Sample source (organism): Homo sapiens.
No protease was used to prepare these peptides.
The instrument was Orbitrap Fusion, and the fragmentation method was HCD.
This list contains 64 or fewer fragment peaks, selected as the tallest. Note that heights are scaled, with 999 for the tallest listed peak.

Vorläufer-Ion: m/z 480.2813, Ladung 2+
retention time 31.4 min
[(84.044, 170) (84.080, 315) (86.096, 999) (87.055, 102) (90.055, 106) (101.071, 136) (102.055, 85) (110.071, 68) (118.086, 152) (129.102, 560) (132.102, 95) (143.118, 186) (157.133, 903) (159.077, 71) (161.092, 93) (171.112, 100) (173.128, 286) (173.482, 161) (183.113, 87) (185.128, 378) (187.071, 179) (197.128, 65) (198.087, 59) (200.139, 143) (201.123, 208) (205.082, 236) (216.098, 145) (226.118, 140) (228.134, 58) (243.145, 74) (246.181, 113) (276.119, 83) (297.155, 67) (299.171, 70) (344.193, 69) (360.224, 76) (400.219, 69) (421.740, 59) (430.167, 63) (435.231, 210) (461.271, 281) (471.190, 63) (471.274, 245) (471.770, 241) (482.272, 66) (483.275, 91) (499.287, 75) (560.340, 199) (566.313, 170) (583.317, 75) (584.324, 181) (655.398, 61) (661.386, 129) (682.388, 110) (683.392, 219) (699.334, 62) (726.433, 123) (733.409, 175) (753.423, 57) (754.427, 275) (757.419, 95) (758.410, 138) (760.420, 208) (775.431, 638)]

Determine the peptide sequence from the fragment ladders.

For precursor m/z 480.2813 and charge 2+: neutral mass 958.548 Da.

For the y series, read from the C-terminus and start from water plus a proton (19.018):
y1 118.086: +99.068 = V
y2 246.181: +128.095 = K
y3 360.224: +114.043 = N
y4 461.271: +101.047 = T
y5 560.340: +99.069 = V
y6 661.386: +101.046 = T
y7 775.431: +114.045 = N
Gap from the last y ion to MH+: 184.12 = a gap that fits A + L/I (order open)

b series | from N-terminus | start H+ (1.007):
b2 185.128: +184.121 = a gap that fits A + L/I (order open)
b3 299.171: +114.043 = N
b4 400.219: +101.048 = T
b5 499.287: +99.068 = V

So far the sequence reads [184.121]NTVTNKV, with masses in place of the unread parts.

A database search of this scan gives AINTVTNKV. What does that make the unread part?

The gap of 184.121 is AI, calculated 184.121.
The peptide's calculated mass is 958.545 Da.

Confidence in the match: near certain, 99%
Explained peaks: 86.096 is imm. L/I, 157.133 is a2, 775.431 is y7, 185.128 is b2, 84.080 is imm. K-NH3, 173.128 is int(TV-CO), 461.271 is y4, 471.274 is p-H2O²⁺, 471.770 is p-NH3²⁺, 201.123 is int(TV), 560.340 is y5, 118.086 is y1, 216.098 is int(NT), 200.139 is int(IN-CO), 758.410 is y7-NH3, 661.386 is y6, 246.181 is y2, 87.055 is imm. N, 757.419 is y7-H2O, 183.113 is int(TV-H2O), 360.224 is y3, 499.287 is b5, 243.145 is int(NK), 299.171 is b3, 400.219 is b4, 344.193 is int(TNK), 421.740 is b8²⁺, 198.087 is int(NT-H2O), 228.134 is int(IN)
Probably co-isolated: RVPETVADA (2+), giving 90.055 is y1, 205.082 is y2, 276.119 is y3, 482.272 is b4, 583.317 is b5, 682.388 is b6, 753.423 is b7